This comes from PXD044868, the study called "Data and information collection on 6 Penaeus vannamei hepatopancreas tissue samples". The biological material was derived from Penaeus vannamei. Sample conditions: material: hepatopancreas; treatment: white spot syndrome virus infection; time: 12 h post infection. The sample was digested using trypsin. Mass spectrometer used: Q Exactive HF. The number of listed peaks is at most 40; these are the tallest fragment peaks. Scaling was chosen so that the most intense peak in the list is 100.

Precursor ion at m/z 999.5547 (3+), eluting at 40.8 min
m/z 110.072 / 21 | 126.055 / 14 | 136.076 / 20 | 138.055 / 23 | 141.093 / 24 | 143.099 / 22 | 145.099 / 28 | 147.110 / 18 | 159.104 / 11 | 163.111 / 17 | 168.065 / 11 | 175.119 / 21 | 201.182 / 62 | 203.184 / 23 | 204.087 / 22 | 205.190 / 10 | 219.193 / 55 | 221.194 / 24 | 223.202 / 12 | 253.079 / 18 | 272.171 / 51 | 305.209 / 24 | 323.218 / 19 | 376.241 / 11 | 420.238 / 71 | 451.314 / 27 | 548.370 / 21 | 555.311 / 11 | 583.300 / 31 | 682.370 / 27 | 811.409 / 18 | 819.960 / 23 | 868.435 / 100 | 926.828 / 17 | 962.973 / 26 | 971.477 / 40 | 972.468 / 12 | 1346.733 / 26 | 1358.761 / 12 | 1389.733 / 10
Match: (+304.21)-DYK(+304.21)DIDGEERPVLYFPK(+304.21)
Assignment confidence: 70%
Measured neutral mass: 2995.642 Da
Ion assignments:
420.24,b1
583.30,b2
451.31,y1
819.96,y11^2+
548.37,y2
136.08,imm. Y
555.31,a2